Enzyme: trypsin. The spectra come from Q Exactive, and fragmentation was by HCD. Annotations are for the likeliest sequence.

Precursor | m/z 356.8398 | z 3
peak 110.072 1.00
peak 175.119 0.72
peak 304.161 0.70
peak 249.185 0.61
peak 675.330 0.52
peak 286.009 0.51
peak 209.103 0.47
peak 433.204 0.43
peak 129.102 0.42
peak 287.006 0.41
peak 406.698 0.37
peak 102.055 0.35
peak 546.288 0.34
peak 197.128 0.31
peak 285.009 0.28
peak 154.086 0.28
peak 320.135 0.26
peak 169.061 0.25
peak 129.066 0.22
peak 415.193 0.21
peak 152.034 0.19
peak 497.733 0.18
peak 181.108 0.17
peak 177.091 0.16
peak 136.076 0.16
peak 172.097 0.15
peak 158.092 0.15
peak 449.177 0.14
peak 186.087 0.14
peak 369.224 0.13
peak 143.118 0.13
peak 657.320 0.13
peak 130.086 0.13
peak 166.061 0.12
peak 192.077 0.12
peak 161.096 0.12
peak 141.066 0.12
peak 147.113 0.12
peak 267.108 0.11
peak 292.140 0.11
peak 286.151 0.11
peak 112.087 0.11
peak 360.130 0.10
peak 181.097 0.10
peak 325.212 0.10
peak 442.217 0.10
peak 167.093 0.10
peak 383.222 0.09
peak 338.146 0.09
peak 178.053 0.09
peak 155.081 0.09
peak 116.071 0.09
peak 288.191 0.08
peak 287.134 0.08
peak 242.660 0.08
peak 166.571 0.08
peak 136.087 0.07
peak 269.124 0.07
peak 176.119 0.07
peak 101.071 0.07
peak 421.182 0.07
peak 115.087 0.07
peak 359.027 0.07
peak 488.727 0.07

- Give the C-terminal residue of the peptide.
  Arginine, symbol R.

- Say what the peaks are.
  110.072 = imm H | 175.119 = y1 | 304.161 = y2 | 675.330 = y5 | 209.103 = AH internal | 433.204 = y3 | 406.698 = y6++ | 102.055 = imm E | 546.288 = y4 | 320.135 = AHE-H2O internal | 169.061 = b2-NH3 | 415.193 = y3-H2O | 497.733 = y8-NH3++ | 181.108 = AH-CO internal | 158.092 = a2 | 186.087 = b2 | 657.320 = y5-H2O | 267.108 = HE internal | 286.151 = y2-H2O | 112.087 = imm R-NH3 | 442.217 = y7++ | 338.146 = AHE internal | 287.134 = y2-NH3 | 101.071 = imm Q

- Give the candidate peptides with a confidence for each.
  GQAHELEER
Estimated confidence: 0.99

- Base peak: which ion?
  The ion imm H accounts for m/z 110.072: the immonium ion of histidine.

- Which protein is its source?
  Vitellogenin domain-containing protein (BOX15_Mlig032554g5, A0A267H4X1), residues 195 to 203.

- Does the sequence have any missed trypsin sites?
  It has none.

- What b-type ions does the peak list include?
  b2.